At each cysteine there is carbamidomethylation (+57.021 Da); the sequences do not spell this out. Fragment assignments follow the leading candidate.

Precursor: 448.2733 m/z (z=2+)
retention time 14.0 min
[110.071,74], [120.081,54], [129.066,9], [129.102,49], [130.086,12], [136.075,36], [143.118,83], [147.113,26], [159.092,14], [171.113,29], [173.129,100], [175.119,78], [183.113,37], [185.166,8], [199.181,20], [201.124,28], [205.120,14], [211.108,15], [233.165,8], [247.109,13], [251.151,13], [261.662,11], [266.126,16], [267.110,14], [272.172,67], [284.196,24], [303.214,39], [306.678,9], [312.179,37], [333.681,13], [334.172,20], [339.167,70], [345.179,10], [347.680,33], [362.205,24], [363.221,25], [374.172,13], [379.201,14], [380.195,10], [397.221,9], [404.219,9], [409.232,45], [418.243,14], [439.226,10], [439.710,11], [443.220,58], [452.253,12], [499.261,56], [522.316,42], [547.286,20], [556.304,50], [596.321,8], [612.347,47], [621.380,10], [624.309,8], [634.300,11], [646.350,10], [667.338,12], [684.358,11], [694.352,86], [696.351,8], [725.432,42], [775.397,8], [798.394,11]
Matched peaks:
  147.113 y1
  362.205 y3
  499.261 y4
  612.347 y5
  306.678 y5^2
  725.432 y6
  363.221 y6^2
  171.113 b2
  284.196 b3
  129.102 y1-H2O
  130.086 y1-NH3
  345.179 y3-NH3
  143.118 a2
  110.071 imm(H)
Proposed peptide: GLLIHQSK
ID confidence: 95%
PTMs: none | Chemical formula: C40H70N12O11 | Theoretical neutral mass: 894.5287 Da | Precursor mass error: +3.7 ppm | Backbone bonds with an ion: 5 of 7 | Protein: Phosphatidate phosphatase LPIN1 (Lpin1, Q91ZP3) | Precursor neutral mass: 894.532 Da

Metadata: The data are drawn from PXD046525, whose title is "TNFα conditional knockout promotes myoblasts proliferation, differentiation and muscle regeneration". Species of origin: Mus musculus. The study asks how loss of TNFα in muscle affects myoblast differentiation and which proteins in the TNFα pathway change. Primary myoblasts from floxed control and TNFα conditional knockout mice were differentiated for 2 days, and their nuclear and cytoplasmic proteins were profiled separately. Recorded for this sample: material: primary myoblasts; genotype: floxed control (Tnf flox); time: 2 days differentiation; extract: cytoplasmic protein fraction. Peptides were generated by digestion with trypsin. Peptides were fragmented with HCD and the spectra were recorded on Orbitrap Exploris 480.